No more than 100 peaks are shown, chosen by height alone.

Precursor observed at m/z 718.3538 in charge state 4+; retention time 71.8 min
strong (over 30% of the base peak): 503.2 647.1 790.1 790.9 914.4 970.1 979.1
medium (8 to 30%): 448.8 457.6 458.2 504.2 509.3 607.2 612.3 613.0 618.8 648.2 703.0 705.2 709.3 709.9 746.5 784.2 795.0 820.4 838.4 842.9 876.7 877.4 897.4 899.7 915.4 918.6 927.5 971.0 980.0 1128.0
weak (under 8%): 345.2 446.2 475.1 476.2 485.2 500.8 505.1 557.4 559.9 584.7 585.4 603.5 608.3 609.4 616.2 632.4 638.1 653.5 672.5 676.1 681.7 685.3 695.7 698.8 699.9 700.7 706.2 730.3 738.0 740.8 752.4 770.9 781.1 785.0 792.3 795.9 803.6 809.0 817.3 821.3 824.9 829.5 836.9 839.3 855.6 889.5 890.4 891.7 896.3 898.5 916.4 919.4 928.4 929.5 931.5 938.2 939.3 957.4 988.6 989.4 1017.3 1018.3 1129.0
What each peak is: 446.2 = y4, 503.2 = y5 +G, 914.4 = y9, 509.3 = y10++ +C, 820.4 = b14++, 877.4 = b15++ +L, 927.5 = b16++ +T, 618.8 = b16+++, 979.1 = b17++ +C, 1128.0 = b20++ +PSN, 790.1 = b21+++ +L, 842.9 = b23+++ +GT, 899.7 = b25+++ +GL, 918.6 = b16-H2O++, 970.1 = b17-H2O++, 504.2 = y5 isotope, 915.4 = y9 isotope
Putative peptide: AGHPFMWNEHLGYVLTCPSNLGTGLR [99%]
Modifications: none
Elemental formula: C129H192N36O35S2
Mass error: +2.4 ppm
Matched intensity: 39%
Stretches of unproven order: A1-V14, P18-N20, G24-L25

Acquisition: The protease here was trypsin. Fragmentation mode: CID. Fragment tolerance: 0.5 m/z.